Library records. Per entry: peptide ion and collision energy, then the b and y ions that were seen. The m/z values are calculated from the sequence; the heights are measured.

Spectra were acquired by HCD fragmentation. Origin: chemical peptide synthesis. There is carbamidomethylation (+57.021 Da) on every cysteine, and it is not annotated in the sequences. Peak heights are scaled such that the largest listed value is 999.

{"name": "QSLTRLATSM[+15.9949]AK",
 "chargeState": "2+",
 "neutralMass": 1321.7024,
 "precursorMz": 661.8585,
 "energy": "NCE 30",
 "peaks": [[147.113, 999, "y1"], [216.098, 124, "b2"], [218.150, 807, "y2"], [365.185, 122, "y3"], [452.217, 298, "y4"], [553.265, 121, "y5"], [554.313, 99, "y10^2+"], [586.331, 129, "b5"], [588.806, 93, "b11^2+"], [597.829, 142, "y11^2+"], [624.302, 119, "y6"], [770.452, 393, "b7"], [871.500, 306, "b8"], [958.532, 352, "b9"], [1105.567, 372, "b10"], [1176.604, 424, "b11"]]}

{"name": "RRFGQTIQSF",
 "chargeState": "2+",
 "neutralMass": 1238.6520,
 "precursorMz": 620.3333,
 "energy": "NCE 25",
 "peaks": [[166.086, 298, "y1"], [253.118, 579, "y2"], [313.210, 151, "b2"], [373.706, 163, "b6^2+"], [381.177, 291, "y3"], [430.248, 293, "b7^2+"], [460.278, 110, "b3"], [494.278, 999, "b8^2+"], [537.794, 860, "b9^2+"], [927.457, 65, "y8"], [1083.558, 82, "y9"]]}

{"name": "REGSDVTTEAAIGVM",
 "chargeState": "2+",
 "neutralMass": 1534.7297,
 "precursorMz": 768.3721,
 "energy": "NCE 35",
 "peaks": [[150.058, 294, "y1"], [249.127, 112, "y2"], [286.151, 31, "b2"], [306.148, 38, "y3"], [373.177, 72, "b7^2+"], [488.223, 273, "b9^2+"], [523.741, 279, "b10^2+"], [545.231, 328, "b5"], [644.300, 259, "b6"], [745.348, 247, "b7"], [846.395, 185, "b8"], [975.438, 433, "b9"], [1046.475, 340, "b10"], [1117.512, 999, "b11"], [1230.596, 57, "b12"], [1287.618, 388, "b13"]]}